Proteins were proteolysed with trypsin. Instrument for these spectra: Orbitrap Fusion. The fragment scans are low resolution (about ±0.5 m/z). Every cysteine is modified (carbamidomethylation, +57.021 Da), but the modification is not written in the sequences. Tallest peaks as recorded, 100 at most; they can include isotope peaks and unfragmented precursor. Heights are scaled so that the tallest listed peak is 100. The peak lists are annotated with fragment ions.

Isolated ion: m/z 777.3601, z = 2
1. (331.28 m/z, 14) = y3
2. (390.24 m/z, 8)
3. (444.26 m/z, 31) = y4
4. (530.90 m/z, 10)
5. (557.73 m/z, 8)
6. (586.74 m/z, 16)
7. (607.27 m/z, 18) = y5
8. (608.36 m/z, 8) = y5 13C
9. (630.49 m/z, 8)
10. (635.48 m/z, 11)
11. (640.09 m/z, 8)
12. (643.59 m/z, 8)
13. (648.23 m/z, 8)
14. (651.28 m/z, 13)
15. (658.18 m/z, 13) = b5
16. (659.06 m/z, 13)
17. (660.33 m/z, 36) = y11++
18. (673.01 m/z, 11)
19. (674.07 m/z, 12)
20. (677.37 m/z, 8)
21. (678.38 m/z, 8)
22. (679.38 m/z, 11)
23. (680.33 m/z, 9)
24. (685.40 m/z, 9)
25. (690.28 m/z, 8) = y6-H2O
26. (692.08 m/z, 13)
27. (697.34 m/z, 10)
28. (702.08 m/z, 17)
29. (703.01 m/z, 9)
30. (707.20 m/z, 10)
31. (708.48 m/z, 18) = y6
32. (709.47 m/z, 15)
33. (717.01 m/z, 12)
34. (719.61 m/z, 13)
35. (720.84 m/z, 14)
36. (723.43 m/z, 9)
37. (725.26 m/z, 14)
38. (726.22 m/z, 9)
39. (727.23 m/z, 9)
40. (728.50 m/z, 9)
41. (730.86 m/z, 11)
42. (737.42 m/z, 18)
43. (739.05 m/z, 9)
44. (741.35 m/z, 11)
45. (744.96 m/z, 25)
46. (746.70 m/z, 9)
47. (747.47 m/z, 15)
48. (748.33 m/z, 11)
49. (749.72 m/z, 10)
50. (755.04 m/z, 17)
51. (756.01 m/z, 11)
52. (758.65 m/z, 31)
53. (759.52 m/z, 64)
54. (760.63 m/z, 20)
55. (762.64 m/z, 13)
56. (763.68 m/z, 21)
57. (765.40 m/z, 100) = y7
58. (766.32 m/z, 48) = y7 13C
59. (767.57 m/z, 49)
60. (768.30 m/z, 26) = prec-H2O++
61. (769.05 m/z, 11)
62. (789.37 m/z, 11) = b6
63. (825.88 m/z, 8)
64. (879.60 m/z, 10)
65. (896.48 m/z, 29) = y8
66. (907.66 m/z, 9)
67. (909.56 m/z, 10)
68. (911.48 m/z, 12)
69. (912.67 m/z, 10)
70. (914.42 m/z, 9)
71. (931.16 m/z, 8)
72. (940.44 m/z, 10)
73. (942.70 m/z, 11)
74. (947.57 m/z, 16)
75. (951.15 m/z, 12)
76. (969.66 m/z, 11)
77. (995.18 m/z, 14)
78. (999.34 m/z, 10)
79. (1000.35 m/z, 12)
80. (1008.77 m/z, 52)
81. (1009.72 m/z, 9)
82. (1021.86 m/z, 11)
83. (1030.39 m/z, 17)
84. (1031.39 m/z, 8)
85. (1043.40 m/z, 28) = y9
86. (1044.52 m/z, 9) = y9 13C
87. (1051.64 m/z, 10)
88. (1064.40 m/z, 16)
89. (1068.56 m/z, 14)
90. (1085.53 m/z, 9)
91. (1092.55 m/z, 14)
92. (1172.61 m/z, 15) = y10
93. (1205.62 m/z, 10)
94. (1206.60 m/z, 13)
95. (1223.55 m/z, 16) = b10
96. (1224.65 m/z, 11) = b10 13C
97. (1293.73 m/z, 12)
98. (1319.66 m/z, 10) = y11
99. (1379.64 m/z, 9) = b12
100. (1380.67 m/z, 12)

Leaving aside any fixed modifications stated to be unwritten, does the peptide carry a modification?
Yes, it bears oxidation on M5.

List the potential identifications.
1. AYFEM(ox)MGTYLGVR (prob. 0.99)

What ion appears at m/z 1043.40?
That's y9 at m/z 1043.40, in other words the last 9 residues (MMGTYLGVR), charge 1+.

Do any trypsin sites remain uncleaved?
None.